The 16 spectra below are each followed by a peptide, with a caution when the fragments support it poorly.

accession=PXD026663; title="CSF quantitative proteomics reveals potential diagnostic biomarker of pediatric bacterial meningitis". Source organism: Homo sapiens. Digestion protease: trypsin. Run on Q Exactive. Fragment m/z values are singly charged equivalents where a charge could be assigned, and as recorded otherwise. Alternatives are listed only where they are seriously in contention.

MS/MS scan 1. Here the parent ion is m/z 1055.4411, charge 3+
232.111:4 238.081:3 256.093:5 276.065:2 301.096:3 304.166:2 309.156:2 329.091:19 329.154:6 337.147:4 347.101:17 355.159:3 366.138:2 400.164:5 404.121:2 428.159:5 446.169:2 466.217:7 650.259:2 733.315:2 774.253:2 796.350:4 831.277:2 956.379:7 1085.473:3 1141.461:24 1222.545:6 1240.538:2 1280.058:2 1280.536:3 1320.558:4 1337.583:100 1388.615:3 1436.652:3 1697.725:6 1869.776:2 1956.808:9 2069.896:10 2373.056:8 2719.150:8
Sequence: EGC(+57.02)VC(+57.02)DAGFVLSGDTC(+57.02)VPVGQC(+57.02)GC(+57.02)LHD(-18.01)GR
Match probability: 85%
Modified residues: carbamidomethylation on C3, carbamidomethylation on C5, carbamidomethylation on C16, carbamidomethylation on C22, carbamidomethylation on C24 and dehydration on D27; Protein: IgGFc-binding protein (FCGBP, Q9Y6R7)
Peaks accounted for:
  276.065 int. C(+57.02)D
  304.166 int. GFV
  329.091 b3-H2O
  329.154 y3
  347.101 b3
  404.121 int. C(+57.02)DAG
  428.159 b4-H2O
  446.169 b4
  466.217 y4
  774.253 b7-H2O
  796.350 y7
  831.277 b8-H2O
  956.379 y8
  1141.461 y10
  1222.545 y23++
  1240.538 y11
  1280.058 y24++
  1320.558 y12-NH3
  1337.583 y12
  1436.652 y13
  1697.725 y15
  1869.776 y17
  1956.808 y18
  2069.896 y19
  2373.056 y22
  2719.150 y25

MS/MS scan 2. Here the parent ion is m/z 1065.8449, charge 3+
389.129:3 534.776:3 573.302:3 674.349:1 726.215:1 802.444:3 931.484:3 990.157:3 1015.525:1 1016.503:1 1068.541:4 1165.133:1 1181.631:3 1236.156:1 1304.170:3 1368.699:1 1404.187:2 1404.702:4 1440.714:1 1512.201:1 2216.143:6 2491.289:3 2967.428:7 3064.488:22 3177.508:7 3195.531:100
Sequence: unidentified

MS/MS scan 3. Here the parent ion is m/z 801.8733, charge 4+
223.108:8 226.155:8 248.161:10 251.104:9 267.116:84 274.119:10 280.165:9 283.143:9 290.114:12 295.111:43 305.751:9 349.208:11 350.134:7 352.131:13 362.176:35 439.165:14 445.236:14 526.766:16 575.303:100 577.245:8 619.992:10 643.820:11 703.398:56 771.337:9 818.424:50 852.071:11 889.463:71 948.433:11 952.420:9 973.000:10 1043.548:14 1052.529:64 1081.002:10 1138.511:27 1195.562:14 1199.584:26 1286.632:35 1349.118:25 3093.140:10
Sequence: TLM(+15.99)FGSYLDDEKNW(+31.99)GLSFYADKPETTK
Match probability: 35%
Peaks accounted for:
  223.108 int. SY-CO
  226.155 int. KP
  248.161 y2
  251.104 int. SY
  267.116 int. M(+15.99)F-CO
  295.111 int. M(+15.99)F
  349.208 y3
  350.134 int. YAD
  352.131 int. M(+15.99)FG
  362.176 b3
  439.165 int. M(+15.99)FGS
  445.236 y8++
  526.766 y9++
  575.303 y5
  643.820 y11++
  703.398 y6
  818.424 y7
  889.463 y8
  948.433 y24+++
  1052.529 y9
  1081.002 y18++
  1138.511 y19++
  1199.584 y10
  1286.632 y11

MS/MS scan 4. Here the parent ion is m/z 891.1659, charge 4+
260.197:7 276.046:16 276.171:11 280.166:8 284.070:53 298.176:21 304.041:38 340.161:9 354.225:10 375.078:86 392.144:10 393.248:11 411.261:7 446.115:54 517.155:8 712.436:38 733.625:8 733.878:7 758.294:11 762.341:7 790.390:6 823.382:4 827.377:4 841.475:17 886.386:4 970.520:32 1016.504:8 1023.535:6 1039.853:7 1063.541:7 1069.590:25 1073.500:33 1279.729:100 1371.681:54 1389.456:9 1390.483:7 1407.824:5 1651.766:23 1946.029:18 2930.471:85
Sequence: C(+39.99)C(+57.02)AAADPHEC(+57.02)YAKVFDEFKPLVEEPQNLIK
Match probability: 40%
Peaks accounted for:
  260.197 y2
  276.046 a2
  276.171 int. FK
  304.041 b2
  340.161 int. PQN
  375.078 b3
  392.144 int. FDE
  446.115 b4
  517.155 b5
  712.436 y6
  758.294 int. PHEC(+57.02)YA
  841.475 y7
  970.520 y8
  1069.590 y9
  1279.729 y11
  1389.456 b12
  1407.824 y12
  1946.029 y16
  2930.471 y24

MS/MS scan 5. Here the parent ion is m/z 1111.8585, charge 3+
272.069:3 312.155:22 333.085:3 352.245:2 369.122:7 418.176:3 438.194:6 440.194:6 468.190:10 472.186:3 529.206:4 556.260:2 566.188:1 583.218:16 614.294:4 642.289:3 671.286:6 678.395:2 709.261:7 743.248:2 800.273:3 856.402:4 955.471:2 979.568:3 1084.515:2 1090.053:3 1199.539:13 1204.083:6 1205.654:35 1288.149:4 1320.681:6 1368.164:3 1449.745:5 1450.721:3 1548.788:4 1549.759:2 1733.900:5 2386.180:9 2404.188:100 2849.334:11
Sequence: C(+57.02)QPVDC(+57.02)GIPESIEN(+0.98)GKVEDPESTLFGSVIR
Match probability: 40%
Peaks accounted for:
  272.069 b2-NH3
  312.155 int. PVD
  333.085 int. DC(+57.02)G
  369.122 b3-NH3
  468.190 b4-NH3
  472.186 int. PVDC(+57.02)
  529.206 int. PVDC(+57.02)G
  556.260 int. PESIE
  583.218 b5-NH3
  642.289 int. PVDC(+57.02)GI
  671.286 int. PESIEN(+0.98)
  678.395 y6
  743.248 b6-NH3
  800.273 b7-NH3
  979.568 y9
  1205.654 y11
  1320.681 y12
  1449.745 y13
  1548.788 y14
  1733.900 y16
  2386.180 y22-H2O
  2404.188 y22
  2849.334 y26

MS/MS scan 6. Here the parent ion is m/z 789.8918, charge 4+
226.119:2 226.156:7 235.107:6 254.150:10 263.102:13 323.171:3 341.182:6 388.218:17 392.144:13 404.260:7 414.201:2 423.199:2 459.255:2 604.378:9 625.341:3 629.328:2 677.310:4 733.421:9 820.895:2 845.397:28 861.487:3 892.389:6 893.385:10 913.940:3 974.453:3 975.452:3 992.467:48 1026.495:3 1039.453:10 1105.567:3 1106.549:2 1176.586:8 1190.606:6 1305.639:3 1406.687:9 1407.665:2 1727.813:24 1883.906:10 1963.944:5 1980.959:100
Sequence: (+57.02)-KLSENTDFLAPGVSSFTDSNQQESITKR
Match probability: 70%
Peaks accounted for:
  226.119 int. APG
  235.107 int. SF
  254.150 int. PGV
  263.102 int. DF
  341.182 int. PGVS
  404.260 y3
  414.201 b7-H2O++
  423.199 b7++
  604.378 y5
  629.328 b5
  733.421 y6
  820.895 y14++
  845.397 b7
  861.487 y7
  913.940 y16++
  974.453 b8-H2O
  975.452 b8-NH3
  992.467 b8
  1026.495 y19++
  1176.586 b10
  1190.606 y10
  1305.639 y11
  1406.687 y12
  1727.813 y15
  1883.906 y17
  1963.944 y18-NH3
  1980.959 y18

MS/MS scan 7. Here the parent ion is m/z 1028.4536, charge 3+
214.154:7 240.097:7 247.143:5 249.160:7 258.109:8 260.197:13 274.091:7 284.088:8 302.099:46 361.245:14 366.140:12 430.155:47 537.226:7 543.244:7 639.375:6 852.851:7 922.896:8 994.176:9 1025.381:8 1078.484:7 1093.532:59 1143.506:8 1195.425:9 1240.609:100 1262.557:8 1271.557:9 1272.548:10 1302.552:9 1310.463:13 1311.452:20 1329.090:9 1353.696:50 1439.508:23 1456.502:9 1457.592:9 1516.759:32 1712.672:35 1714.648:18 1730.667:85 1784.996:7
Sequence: DGEQIEQEEDDEKYIFSDDSSQLTIK + a sodium ion in place of a proton (+21.982 Da) (site open)
Match probability: 40%
Peaks accounted for:
  240.097 int. EQ-H2O
  258.109 int. EQ
  260.197 y2
  284.088 b3-H2O
  302.099 b3
  361.245 y3
  430.155 b4
  543.244 b5
  1093.532 y10
  1195.425 b10
  1240.609 y11
  1262.557 y21-NH3++
  1310.463 b11
  1353.696 y12
  1439.508 b12
  1516.759 y13
  1712.672 b14-H2O
  1730.667 b14

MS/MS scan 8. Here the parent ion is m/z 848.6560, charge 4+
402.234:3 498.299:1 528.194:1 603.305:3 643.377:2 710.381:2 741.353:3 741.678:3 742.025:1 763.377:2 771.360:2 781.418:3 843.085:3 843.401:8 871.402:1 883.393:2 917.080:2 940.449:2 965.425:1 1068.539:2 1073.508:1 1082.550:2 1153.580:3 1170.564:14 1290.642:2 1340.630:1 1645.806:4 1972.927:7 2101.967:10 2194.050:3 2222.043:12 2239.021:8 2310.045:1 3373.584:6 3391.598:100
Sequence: LLRDPADASE(+14.02)AHESSSRGEAGAPGEEDIQGPTK
Match probability: 35%
Peaks accounted for:
  402.234 y4
  498.299 b4
  528.194 int. PGEED
  643.377 y6
  741.353 b22+++
  781.418 b7
  917.080 b27+++
  1073.508 y10
  1082.550 b10
  1153.580 b11
  1170.564 y11
  1290.642 b12
  1972.927 y20
  2101.967 y21
  2194.050 a22
  2222.043 b22
  2239.021 y22
  2310.045 y23
  3391.598 precursor

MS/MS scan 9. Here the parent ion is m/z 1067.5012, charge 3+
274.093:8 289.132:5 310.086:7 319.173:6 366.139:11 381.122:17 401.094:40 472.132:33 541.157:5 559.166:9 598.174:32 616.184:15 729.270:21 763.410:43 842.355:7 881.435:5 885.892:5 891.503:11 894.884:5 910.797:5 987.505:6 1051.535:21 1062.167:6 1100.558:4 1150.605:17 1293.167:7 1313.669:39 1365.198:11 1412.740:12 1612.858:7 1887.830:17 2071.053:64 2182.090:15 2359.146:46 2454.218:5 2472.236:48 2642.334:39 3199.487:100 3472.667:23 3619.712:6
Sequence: C(+39.99)PC(+57.02)ASGLLC(+57.02)QPHSHSLVYVC(+57.02)KPTFVGSR
Match probability: 75%
Peaks accounted for:
  289.132 int. C(+57.02)K
  319.173 y3
  401.094 b3
  472.132 b4
  541.157 b5-H2O
  559.166 b5
  598.174 b6-H2O
  616.184 b6
  729.270 b7
  763.410 y7
  842.355 b8
  891.503 y8
  894.884 b16++
  987.505 y17++
  1051.535 y9
  1150.605 y10
  1293.167 y22++
  1313.669 y11
  1365.198 y24++
  1412.740 y12
  1612.858 y14
  1887.830 b17
  2071.053 y18
  2182.090 y19-NH3
  2359.146 y20
  2454.218 y21-H2O
  2472.236 y21
  2642.334 y23

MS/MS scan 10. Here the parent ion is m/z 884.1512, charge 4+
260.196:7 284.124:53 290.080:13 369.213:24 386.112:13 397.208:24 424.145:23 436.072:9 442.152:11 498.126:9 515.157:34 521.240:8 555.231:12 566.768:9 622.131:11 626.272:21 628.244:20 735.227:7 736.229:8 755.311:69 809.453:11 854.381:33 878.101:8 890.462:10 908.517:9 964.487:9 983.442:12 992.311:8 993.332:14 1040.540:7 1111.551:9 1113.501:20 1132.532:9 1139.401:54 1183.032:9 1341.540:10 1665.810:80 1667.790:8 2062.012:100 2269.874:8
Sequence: (+57.02)-SHC(+57.02)IAEVENDEMPADLPSLAADFVESKDVC(+57.02)K
Match probability: 25%
Runners-up: SH(+57.02)C(+57.02)IAEVENDEMPADLPSLAADFVESKDVC(+57.02)K [15%]
Peaks accounted for for the first candidate:
  284.124 int. PAD
  369.213 int. PSLA
  397.208 int. PADL
  424.145 b3-H2O
  442.152 b3
  521.240 y4
  555.231 b4
  626.272 b5
  755.311 b6
  854.381 b7
  964.487 y8
  983.442 b8
  1111.551 y9
  1341.540 b11
  1665.810 y15
  2062.012 y19

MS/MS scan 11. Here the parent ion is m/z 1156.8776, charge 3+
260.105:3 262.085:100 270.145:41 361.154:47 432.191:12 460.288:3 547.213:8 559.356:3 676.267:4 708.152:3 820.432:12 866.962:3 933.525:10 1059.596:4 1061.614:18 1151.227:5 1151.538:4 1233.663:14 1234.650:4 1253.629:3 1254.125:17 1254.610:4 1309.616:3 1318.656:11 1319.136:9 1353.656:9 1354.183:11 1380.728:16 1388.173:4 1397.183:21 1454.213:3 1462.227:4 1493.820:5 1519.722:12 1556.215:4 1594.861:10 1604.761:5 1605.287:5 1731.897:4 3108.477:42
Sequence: TC(+57.02)VADESAENC(+57.02)DK(+57.02)SLHTLFGDKLC(+57.02)TVATLR
Match probability: 40%
Runners-up: TC(+57.02)VADESAENC(+57.02)DKSLH(+57.02)TLFGDKLC(+57.02)TVATLR [15%]; TC(+57.02)VADESAENC(+57.02)D(+57.02)KSLHTLFGDKLC(+57.02)TVATLR [15%]
Peaks accounted for for the first candidate:
  260.105 int. C(+57.02)V
  262.085 b2
  361.154 b3
  432.191 b4
  460.288 y4
  547.213 b5
  559.356 y5
  676.267 b6
  820.432 y7
  933.525 y8
  1061.614 y9
  1233.663 y11
  1253.629 y21++
  1380.728 y12
  1388.173 y24-H2O++
  1397.183 y24++
  1493.820 y13
  1594.861 y14
  3108.477 y27

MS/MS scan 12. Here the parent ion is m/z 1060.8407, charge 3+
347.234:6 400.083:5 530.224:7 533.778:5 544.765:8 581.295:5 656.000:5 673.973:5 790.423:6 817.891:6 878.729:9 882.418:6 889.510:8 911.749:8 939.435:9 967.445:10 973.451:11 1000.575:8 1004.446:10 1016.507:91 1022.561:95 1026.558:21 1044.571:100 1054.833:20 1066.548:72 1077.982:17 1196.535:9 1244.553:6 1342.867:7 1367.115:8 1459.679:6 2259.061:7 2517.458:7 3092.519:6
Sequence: GKW(+31.99)ERPFEVKDTEEEDFHVDQVTTVK
Match probability: 35%
Peaks accounted for:
  347.234 y3
  581.295 b9++
  790.423 y7
  817.891 b13++
  882.418 b14++
  889.510 y8
  1004.446 b16++
  1026.558 y9
  1054.833 precursor-H2O+++
  1077.982 b17++
  1244.553 b20-H2O++
  1367.115 b22++
  1459.679 b24-NH3++

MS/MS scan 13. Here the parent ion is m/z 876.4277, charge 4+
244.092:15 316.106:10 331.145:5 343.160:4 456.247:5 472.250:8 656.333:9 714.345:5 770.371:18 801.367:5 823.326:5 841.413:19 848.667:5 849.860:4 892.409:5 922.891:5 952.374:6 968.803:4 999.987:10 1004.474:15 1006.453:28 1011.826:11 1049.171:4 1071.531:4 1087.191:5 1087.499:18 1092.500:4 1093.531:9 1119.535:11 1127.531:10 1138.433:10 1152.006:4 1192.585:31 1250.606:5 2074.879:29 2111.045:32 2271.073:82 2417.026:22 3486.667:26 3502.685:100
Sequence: NLNEKDYELLC(+57.02)LD(-18.01)GTRKPVEEYANC(+57.02)HLAR
Match probability: 15%
Runners-up: NLNEKDYELLC(+57.02)LDGT(-18.01)RKPVEEYANC(+57.02)HLAR [10%]
Peaks accounted for for the first candidate:
  244.092 int. NE
  656.333 y5
  714.345 b6
  770.371 y6
  841.413 y7
  968.803 y24+++
  1004.474 y8
  1006.453 b8
  1071.531 b18++
  1119.535 b9
  1127.531 y19-NH3++
  1192.585 y20++
  2111.045 y18
  2271.073 y19
  3502.685 precursor

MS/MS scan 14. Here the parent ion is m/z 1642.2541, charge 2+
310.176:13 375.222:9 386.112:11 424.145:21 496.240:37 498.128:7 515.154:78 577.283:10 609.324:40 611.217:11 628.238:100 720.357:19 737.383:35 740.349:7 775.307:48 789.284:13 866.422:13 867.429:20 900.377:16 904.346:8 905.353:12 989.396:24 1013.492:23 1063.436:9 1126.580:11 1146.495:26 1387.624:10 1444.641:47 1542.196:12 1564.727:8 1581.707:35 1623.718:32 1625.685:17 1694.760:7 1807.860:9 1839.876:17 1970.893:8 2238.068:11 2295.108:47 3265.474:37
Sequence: SLGPNSC(+57.02)SAN(+0.98)GPGLYLIHGPNLYC(+57.02)YSDVEK
Match probability: 85%
Modified residues: carbamidomethylation on C7, deamidation on N10 and carbamidomethylation on C24; Protein: Hemopexin (HPX, P02790)
Peaks accounted for:
  375.222 y3
  577.283 y5
  740.349 y6
  900.377 y7
  989.396 b10
  1063.436 y8
  1387.624 y11
  1444.641 y12
  1542.196 y28++
  1581.707 y13
  1694.760 y14
  1807.860 y15
  1839.876 b18
  1970.893 y16
  2238.068 y19
  2295.108 y20

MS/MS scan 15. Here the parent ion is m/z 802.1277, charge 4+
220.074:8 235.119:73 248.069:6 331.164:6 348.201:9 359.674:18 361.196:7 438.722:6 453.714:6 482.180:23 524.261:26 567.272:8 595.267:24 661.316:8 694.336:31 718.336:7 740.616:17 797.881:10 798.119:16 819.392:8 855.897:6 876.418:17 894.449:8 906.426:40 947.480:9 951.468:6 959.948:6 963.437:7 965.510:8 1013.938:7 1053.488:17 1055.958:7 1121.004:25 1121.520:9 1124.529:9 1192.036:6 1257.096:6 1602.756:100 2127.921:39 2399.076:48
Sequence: C(+57.02)SPHLVLSALTSDNH(+57.02)GATYAFSGTHYWR
Match probability: 65%
Peaks accounted for:
  220.074 a2
  235.119 int. PH
  248.069 b2
  331.164 y4++
  348.201 int. PHL
  361.196 y2
  438.722 b8-H2O++
  453.714 y7++
  482.180 b4
  524.261 y3
  567.272 a5
  595.267 b5
  661.316 y4
  694.336 b6
  718.336 b20+++
  797.881 precursor-NH3++++
  819.392 y6
  855.897 y14++
  894.449 b8
  906.426 y7
  947.480 b9-H2O
  959.948 b18++
  1013.938 y17++
  1053.488 y8
  1055.958 y18-NH3++
  1121.004 y19++
  1124.529 y9
  2127.921 y18
  2399.076 y21

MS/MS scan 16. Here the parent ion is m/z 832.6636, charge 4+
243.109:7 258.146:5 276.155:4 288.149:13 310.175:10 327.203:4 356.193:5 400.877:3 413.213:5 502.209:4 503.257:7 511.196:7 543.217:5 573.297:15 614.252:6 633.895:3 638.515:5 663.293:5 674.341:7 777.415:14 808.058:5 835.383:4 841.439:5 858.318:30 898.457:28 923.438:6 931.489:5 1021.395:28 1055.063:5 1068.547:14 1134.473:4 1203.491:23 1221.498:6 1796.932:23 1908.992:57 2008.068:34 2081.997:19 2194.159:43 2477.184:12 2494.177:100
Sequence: no peptide assigned